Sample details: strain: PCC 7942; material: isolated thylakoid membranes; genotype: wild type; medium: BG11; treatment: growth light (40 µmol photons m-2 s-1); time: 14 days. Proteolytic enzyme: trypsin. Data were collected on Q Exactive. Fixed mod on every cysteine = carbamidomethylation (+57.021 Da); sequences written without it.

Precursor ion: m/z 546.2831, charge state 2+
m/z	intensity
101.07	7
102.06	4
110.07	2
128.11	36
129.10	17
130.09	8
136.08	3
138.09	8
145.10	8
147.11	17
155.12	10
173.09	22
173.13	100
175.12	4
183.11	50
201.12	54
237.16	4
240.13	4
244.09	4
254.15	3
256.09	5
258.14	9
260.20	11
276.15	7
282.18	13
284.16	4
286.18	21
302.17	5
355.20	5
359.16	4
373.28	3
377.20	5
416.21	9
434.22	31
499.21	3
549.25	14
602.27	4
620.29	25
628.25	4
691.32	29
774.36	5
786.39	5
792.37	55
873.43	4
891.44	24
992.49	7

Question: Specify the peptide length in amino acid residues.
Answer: Peptide length = 11 residues.

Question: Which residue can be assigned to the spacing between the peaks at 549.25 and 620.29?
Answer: Here the gap is 71.04, a match for alanine (A) with its residue mass of 71.04.

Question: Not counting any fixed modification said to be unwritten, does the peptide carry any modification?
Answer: No modifications to list.

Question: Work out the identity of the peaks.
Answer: a2 (173.13) | y8 (792.37) | b2 (201.12) | b2-H2O (183.11) | y4 (434.22) | y7 (691.32) | y6 (620.29) | y9 (891.44) | TA internal (173.09) | y1 (147.11) | y1-H2O (129.10) | y5 (549.25) | b3-H2O (282.18) | y2-H2O (258.14) | y4-H2O (416.21) | TA-CO internal (145.10) | y1-NH3 (130.09) | y2 (276.15) | y10 (992.49) | y8-H2O (774.36) | y3 (377.20) | TVT internal (302.17) | TAAD internal (359.16) | y9-H2O (873.43) | immonium E (102.06) | y6-H2O (602.27) | TVT-H2O internal (284.16) | ADG internal (244.09)

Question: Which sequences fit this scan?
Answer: VTVTAADGTEK 99%